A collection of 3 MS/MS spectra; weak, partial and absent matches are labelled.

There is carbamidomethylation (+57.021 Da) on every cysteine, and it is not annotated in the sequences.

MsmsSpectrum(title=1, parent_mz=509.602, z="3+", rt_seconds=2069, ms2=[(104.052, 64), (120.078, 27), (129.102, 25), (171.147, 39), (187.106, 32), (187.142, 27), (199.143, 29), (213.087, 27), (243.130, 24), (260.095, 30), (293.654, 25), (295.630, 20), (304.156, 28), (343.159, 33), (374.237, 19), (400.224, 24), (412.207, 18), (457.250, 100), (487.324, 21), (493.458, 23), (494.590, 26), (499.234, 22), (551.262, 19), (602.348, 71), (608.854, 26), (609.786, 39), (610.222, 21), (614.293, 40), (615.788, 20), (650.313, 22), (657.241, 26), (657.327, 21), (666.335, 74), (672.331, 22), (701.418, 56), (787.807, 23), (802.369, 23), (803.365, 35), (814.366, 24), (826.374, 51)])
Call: APNISMPDVDLNLK
ID confidence: 90%
Runners-up: -
Chemical formula: C66H111N17O22S | Cleavages seen: 5 of 13 | From protein: Neuroblast differentiation-associated protein AHNAK (AHNAK, Q09666) | Protein's organism: Homo sapiens
Ion assignments: 457.250 y8 2+, 602.348 y5, 104.052 M immonium, 701.418 y6, 826.374 b8, 614.293 b6, 343.159 int(DLN), 129.102 y1-H2O, 487.324 y4, 374.237 y3

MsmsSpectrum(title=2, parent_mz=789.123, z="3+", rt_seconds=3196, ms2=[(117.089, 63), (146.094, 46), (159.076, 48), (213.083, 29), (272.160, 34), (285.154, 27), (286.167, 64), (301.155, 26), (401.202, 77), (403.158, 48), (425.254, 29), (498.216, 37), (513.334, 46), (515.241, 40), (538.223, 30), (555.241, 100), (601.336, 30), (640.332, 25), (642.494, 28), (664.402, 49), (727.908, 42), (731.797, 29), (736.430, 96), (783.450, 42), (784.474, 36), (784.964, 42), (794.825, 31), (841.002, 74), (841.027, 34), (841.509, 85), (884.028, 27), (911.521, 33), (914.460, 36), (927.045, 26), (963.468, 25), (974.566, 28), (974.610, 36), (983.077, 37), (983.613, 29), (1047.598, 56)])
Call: TGLENGILLCELLNAIKPGLVK
ID confidence: 90%
Runners-up: -
Chemical formula: C106H185N27O31S | Cleavages seen: 8 of 21 | From protein: LIM and calponin homology domains-containing protein 1 (LIMCH1, Q9UPQ0) | Protein's organism: Homo sapiens
Ion assignments: 555.241 b6-NH3, 736.430 y20 3+, 841.509 y15 2+ M+1, 401.202 b4, 841.002 y15 2+, 1047.598 y19 2+, 159.076 b2, 513.334 y5, 783.450 prec-NH3 3+, 515.241 b5, 498.216 b5-NH3, 983.077 y18 2+, 784.474 y14 2+, 272.160 b3, 911.521 b9, 974.566 y18-NH3 2+, 285.154 int(NGI)

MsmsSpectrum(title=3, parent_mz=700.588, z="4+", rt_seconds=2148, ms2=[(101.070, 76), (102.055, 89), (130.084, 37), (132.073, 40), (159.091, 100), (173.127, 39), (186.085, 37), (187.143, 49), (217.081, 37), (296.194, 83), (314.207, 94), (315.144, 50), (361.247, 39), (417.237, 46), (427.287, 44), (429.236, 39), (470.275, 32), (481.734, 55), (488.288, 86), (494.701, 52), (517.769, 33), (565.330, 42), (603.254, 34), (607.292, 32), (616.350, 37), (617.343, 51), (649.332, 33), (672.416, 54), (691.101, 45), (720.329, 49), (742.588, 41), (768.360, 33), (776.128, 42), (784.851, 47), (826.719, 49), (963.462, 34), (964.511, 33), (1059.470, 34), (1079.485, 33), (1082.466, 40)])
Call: LTVIDTPGFGDHINNENCWQPIMK
ID confidence: 60%
Runners-up: -
Ion assignments: 159.091 W immonium, 314.207 b3, 102.055 E immonium, 488.288 y4, 296.194 b3-H2O, 101.070 Q immonium, 481.734 y7 2+, 187.143 a2, 427.287 b4, 429.236 int(TVID), 616.350 y5, 130.084 y1-NH3, 1059.470 y8-NH3

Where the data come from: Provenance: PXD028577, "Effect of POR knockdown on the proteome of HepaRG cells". The biological source of the sample is Homo sapiens. Recorded for this sample: strain: HepaRG; material: differentiated HepaRG cells. Proteins were digested with trypsin. Acquisition instrument: 6550 iFunnel Q-TOF LC/MS.